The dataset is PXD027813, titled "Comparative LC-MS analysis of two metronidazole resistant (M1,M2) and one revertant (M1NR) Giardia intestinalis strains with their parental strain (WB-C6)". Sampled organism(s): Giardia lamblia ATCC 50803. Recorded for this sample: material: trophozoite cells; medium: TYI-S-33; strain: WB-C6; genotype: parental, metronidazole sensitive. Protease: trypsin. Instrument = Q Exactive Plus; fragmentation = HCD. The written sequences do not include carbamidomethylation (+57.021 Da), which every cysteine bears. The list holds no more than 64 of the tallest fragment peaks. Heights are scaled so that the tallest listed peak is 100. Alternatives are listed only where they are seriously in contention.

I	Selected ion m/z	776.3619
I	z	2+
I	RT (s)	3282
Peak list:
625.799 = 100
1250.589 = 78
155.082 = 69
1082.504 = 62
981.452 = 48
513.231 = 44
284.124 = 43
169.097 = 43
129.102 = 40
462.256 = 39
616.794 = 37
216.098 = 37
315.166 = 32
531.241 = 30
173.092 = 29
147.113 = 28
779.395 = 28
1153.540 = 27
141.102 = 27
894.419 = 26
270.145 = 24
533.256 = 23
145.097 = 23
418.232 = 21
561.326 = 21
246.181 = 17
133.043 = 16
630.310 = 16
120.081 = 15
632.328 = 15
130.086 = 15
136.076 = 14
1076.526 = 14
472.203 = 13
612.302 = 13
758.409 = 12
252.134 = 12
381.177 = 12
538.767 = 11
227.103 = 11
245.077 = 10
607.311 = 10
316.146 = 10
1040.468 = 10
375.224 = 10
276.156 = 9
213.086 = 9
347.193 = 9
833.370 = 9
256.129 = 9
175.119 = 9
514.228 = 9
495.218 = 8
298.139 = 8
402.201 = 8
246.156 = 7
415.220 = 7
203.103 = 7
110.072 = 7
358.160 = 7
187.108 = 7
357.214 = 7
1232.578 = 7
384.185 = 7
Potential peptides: {"ATEPATSDFVDAAEK": "99%"}
Modified residues: none | Molecular formula: C66H102N16O27 | Calculated monoisotopic mass: 1550.7100 Da | Backbone bonds with an ion: 13 of 14 | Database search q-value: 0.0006 | Protein match: Kinase, NEK (GL50803_0011390, A8BH18) | Residues: 395-409 | Organism: Giardia intestinalis | Neutral mass: 1550.709 Da
Peaks accounted for:
120.08: Imm-F
129.10: y(1)-H2O
130.09: y(1)-NH3
141.10: int PA-CO
145.10: a(2)
147.11: y(1)
155.08: b(2)-H2O
169.10: int PA
173.09: b(2)
227.10: int EP
252.13: int PAT-H2O
270.15: int PAT
276.16: y(2)
284.12: b(3)-H2O
298.14: int EPA
347.19: y(3)
381.18: b(4)-H2O
418.23: y(4)
472.20: int PATSD
533.26: y(5)
616.79: y(12)-H2O(2+)
625.80: y(12)(2+)
632.33: y(6)
779.40: y(7)
894.42: y(8)
981.45: y(9)
1082.50: y(10)
1153.54: y(11)
1232.58: y(12)-H2O
1250.59: y(12)